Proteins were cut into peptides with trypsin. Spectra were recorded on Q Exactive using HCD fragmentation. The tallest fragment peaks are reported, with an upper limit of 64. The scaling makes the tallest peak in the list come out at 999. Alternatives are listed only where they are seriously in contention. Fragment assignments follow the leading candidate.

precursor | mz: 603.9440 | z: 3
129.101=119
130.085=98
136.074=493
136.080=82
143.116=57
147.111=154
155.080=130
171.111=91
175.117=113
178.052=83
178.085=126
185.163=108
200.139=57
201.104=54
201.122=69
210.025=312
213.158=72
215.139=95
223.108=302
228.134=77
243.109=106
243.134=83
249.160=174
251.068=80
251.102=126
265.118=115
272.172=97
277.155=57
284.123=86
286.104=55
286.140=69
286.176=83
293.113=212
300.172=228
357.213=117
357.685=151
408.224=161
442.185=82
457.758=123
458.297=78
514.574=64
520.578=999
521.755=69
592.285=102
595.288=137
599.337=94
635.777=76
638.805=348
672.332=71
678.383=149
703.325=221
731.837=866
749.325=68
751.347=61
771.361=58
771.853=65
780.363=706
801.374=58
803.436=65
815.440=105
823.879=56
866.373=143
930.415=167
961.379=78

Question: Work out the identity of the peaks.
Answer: 136.074 [immonium Y], 155.080 [internal-PG], 175.117 [y1+], 223.108 [a2+], 251.102 [b2+], 272.172 [y2+], 284.123 [internal-PGE], 300.172 [y5++], 357.685 [y6++], 520.578 [y14+++], 521.755 [y9++], 595.288 [y10++], 599.337 [y5+], 638.805 [y11++], 703.325 [y12++], 731.837 [y13++], 771.361 [y14-H2O++], 771.853 [y14-NH3++], 780.363 [y14++], 823.879 [y15++]

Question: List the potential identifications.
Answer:
1) YSPGESFNVDDGRNPR (confident)
Likely interfering peptide: YEVHGYPTIK [z=2] - 147.111 [y1+], 293.113 [b2+], 458.297 [y4+], 678.383 [y6+], 749.325 [b6+], 815.440 [y7+]